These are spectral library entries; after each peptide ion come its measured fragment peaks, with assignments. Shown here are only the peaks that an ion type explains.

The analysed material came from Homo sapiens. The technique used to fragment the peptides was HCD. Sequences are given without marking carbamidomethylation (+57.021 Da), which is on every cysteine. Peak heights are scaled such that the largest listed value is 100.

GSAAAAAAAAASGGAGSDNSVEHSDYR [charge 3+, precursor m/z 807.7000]
> [143.083,7.42] <int AA>
> [198.090,24.38] <b3-H2O>
> [214.120,24.19] <int AAA>
> [216.100,19.93] <b3>
> [269.126,9.45] <b4-H2O>
> [285.159,26.17] <int AAAA>
> [287.138,27.48] <b4>
> [330.180,7.49] <a5>
> [338.185,100.00] <y2>
> [340.164,26.58] <b5-H2O>
> [358.175,32.62] <b5>
> [411.201,50.04] <b6-H2O>
> [429.213,31.38] <b6>
> [482.241,26.15] <b7-H2O>
> [500.254,26.90] <b7>
> [540.248,23.85] <y4>
> [553.280,26.54] <b8-H2O>
> [571.289,34.24] <b8>
> [624.317,20.51] <b9-H2O>
> [642.333,23.61] <b9>
> [677.305,36.74] <y5>
> [713.371,8.93] <b10>
> [775.830,36.17] <y15^2>
> [819.346,54.36] <y16^2>
> [854.860,55.59] <y17^2>
> [890.384,71.31] <y18^2>
> [917.401,7.54] <y19-NH3^2>
> [925.905,80.87] <y19^2>
> [961.423,60.97] <y20^2>
> [988.446,6.50] <y21-NH3^2>
> [992.452,10.75] <y8>
> [996.941,74.68] <y21^2>
> [1032.461,57.56] <y22^2>
> [1067.989,28.33] <y23^2>
> [1106.508,22.84] <y9>
> [1365.598,29.78] <y12>
> [1436.610,8.83] <y13>
> [1493.654,9.39] <y14>
> [1550.689,6.53] <y15>
> [1637.722,17.71] <y16>
> [1708.701,7.72] <y17>
Confidence: 0.99

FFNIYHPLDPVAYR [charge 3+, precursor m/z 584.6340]
> [136.076,9.36] <imm. Y>
> [169.134,2.62] <int PV-CO>
> [175.119,7.29] <y1>
> [183.149,6.03] <int PL-CO>
> [197.129,2.48] <int PV>
> [200.140,12.07] <int NI-CO>
> [211.145,2.46] <int PL>
> [228.134,17.82] <int NI>
> [262.120,9.66] <int FN>
> [267.149,58.40] <a2>
> [273.133,9.27] <int YH-CO>
> [295.143,13.18] <b2>
> [301.129,22.38] <int YH>
> [303.174,2.94] <y5^2>
> [326.171,4.57] <int PLD>
> [375.203,5.18] <int FNI>
> [391.197,6.49] <int NIY>
> [409.185,5.22] <b3>
> [414.213,6.34] <int IYH>
> [465.756,8.03] <y8^2>
> [525.280,6.10] <y9-H2O^2>
> [528.256,11.51] <int NIYH>
> [534.290,15.38] <y9^2>
> [605.340,88.43] <y5>
> [672.357,2.53] <y11^2>
> [720.364,8.78] <y6>
> [729.383,19.54] <y12^2>
> [802.919,12.57] <y13^2>
> [833.452,6.37] <y7>
> [930.503,100.00] <y8>
> [1067.561,17.90] <y9>
> [1230.624,8.87] <y10>
Confidence: 0.99

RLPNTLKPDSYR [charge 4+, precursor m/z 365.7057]
> [157.108,13.46] <y1-H2O>
> [175.119,14.22] <y1>
> [212.103,5.30] <int PN>
> [213.087,3.68] <int PD>
> [242.198,32.42] <a2>
> [253.166,3.04] <b2-NH3>
> [270.192,91.02] <b2>
> [319.150,7.26] <y5^2>
> [338.182,15.58] <y2>
> [361.203,5.46] <precursor-H2O^4>
> [361.453,5.15] <precursor-NH3^4>
> [374.191,4.32] <y6-H2O^2>
> [374.688,2.79] <y6-NH3^2>
> [383.198,18.95] <y6^2>
> [425.214,32.08] <y3>
> [481.290,21.44] <b4>
> [490.263,6.80] <y8^2>
> [538.279,9.92] <y9-H2O^2>
> [538.777,12.17] <y9-NH3^2>
> [540.238,10.69] <y4>
> [547.287,3.18] <y9^2>
> [619.281,5.26] <y5-H2O>
> [620.270,4.82] <y5-NH3>
> [637.293,100.00] <y5>
> [765.388,12.35] <y6>
Confidence: 0.99

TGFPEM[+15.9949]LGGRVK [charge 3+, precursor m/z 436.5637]
> [102.054,1.52] <imm. E>
> [120.080,79.35] <imm. F>
> [129.102,13.67] <y1-H2O>
> [131.081,9.46] <a2>
> [147.111,1.64] <y1>
> [159.076,17.18] <b2>
> [177.101,6.61] <int GF-CO>
> [199.107,8.53] <int PE-CO>
> [205.097,2.08] <int GF>
> [217.133,1.70] <int FP-CO>
> [227.102,13.39] <int PE>
> [245.128,1.57] <int FP>
> [277.084,2.00] <int EM[+15.9949]>
> [306.144,4.43] <b3>
> [334.850,8.45] <y9^3>
> [374.138,9.60] <int PEM[+15.9949]>
> [383.874,3.74] <y10^3>
> [388.725,3.61] <y7^2>
> [421.250,1.92] <y8-CH4SO^2>
> [430.561,1.83] <precursor-H2O^3>
> [444.241,5.16] <y8-H2O^2>
> [453.246,7.48] <y8^2>
> [459.302,3.56] <y4>
> [469.773,38.33] <y9-CH4SO^2>
> [492.764,4.63] <y9-H2O^2>
> [501.772,100.00] <y9^2>
> [516.323,28.05] <y5>
> [532.239,3.04] <b5>
> [543.307,6.80] <y10-CH4SO^2>
> [571.817,4.33] <y11-CH4SO^2>
> [575.305,17.27] <y10^2>
> [603.816,7.83] <y11^2>
> [629.407,20.59] <y6>
> [712.444,7.60] <y7-CH4SO>
> [776.441,14.56] <y7>
> [841.485,5.40] <y8-CH4SO>
> [905.484,9.76] <y8>
> [1002.536,2.99] <y9>
Confidence: 0.99

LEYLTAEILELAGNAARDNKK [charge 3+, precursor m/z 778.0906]
> [129.102,51.71] <y1-H2O>
> [130.086,7.53] <y1-NH3>
> [136.076,74.37] <imm. Y>
> [147.113,13.85] <y1>
> [173.092,11.15] <int TA>
> [201.087,8.52] <int AE>
> [215.139,74.02] <a2>
> [243.134,100.00] <b2>
> [249.160,24.27] <int YL-CO>
> [265.119,7.68] <int EY-CO>
> [277.155,13.24] <int YL>
> [293.113,7.56] <int EY>
> [302.135,27.42] <int TAE>
> [314.171,10.03] <int AEI>
> [356.218,13.37] <int EIL>
> [378.203,9.47] <a3>
> [389.251,22.20] <y3>
> [406.198,30.40] <b3>
> [415.219,19.96] <int LTAE>
> [504.276,7.67] <y4>
> [579.322,9.79] <y11^2>
> [643.844,8.80] <y12^2>
> [660.379,8.14] <y5>
> [700.389,14.65] <y13^2>
> [756.927,10.14] <y14^2>
> [821.456,10.67] <y15^2>
> [856.971,16.36] <y16^2>
> [907.492,42.09] <y17^2>
> [916.492,7.81] <y8>
> [964.035,17.40] <y18^2>
> [973.518,38.26] <y9>
> [1027.526,8.07] <y10-NH3>
> [1044.555,38.67] <y10>
> [1157.636,28.98] <y11>
> [1286.681,41.85] <y12>
> [1399.771,34.52] <y13>
> [1512.853,11.69] <y14>
Confidence: 0.99

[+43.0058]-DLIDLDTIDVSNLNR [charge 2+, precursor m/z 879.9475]
> [175.119,19.00] <y1>
> [229.118,21.92] <int ID>
> [272.124,100.00] <b2>
> [330.166,9.54] <int LDT>
> [342.202,31.52] <int LID>
> [385.208,45.07] <b3>
> [457.228,14.34] <int IDLD>
> [500.236,32.65] <b4>
> [516.288,17.58] <y4>
> [603.322,46.66] <y5>
> [702.390,57.71] <y6>
> [817.414,69.34] <y7>
> [930.500,33.20] <y8>
> [1031.548,47.31] <y9>
> [1128.568,21.74] <y10-H2O>
> [1146.577,67.69] <y10>
> [1241.644,15.01] <y11-H2O>
> [1259.657,28.75] <y11>
> [1356.672,11.16] <y12-H2O>
> [1374.679,63.40] <y12>
Confidence: 0.99